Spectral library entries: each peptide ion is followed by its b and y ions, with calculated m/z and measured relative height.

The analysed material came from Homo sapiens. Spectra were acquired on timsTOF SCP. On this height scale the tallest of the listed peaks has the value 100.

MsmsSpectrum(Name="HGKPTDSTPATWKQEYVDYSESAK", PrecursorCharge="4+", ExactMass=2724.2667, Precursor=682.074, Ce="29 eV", msms={305.182: (44, "y3"), 362.175: (62, "b7++"), 412.698: (18, "b8++"), 434.225: (36, "y4"), 461.225: (66, "b9++"), 496.743: (50, "b10++"), 521.257: (69, "y5"), 547.267: (70, "b11++"), 636.310: (47, "b6"), 640.307: (69, "b12++"), 659.794: (45, "y11++"), 684.320: (94, "y6"), 704.354: (79, "b13++"), 723.342: (40, "b7"), 723.841: (21, "y12++"), 799.347: (34, "y7"), 824.390: (18, "b8"), 832.905: (58, "b15++"), 867.404: (100, "y14++"), 898.415: (6, "y8"), 902.923: (59, "y15++"), 914.437: (66, "b16++"), 951.449: (20, "y16++"), 963.971: (50, "b17++"), 1045.489: (63, "y18++"), 1061.479: (28, "y9"), 1190.521: (44, "y10")})

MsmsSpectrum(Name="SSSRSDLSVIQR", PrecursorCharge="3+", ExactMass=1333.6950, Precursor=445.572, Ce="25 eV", msms={416.262: (100, "y3"), 418.204: (64, "b4"), 515.330: (18, "y4"), 580.823: (89, "y10++"), 602.362: (59, "y5"), 620.263: (42, "b6"), 733.348: (56, "b7"), 820.380: (75, "b8")})

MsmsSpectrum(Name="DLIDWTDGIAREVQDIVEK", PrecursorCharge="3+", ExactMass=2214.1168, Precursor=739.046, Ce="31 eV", msms={229.118: (68, "b2"), 342.202: (18, "b3"), 457.229: (68, "b4"), 593.825: (81, "y10++"), 643.309: (41, "b5"), 678.878: (53, "y12++"), 736.391: (48, "y13++"), 786.915: (59, "y14++"), 879.955: (100, "y15++"), 937.468: (76, "y16++"), 994.010: (66, "y17++")})

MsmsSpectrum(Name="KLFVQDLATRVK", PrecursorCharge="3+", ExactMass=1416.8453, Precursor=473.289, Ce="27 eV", msms={389.255: (55, "b3"), 465.772: (61, "y8++"), 488.323: (43, "b4"), 503.330: (100, "y4"), 515.306: (58, "y9++"), 574.367: (54, "y5"), 586.843: (37, "b10++"), 588.840: (48, "y10++"), 616.382: (70, "b5"), 636.377: (89, "b11++"), 645.382: (38, "y11++"), 687.451: (60, "y6"), 731.409: (75, "b6"), 802.478: (30, "y7"), 844.493: (60, "b7"), 930.537: (40, "y8"), 1029.605: (34, "y9")})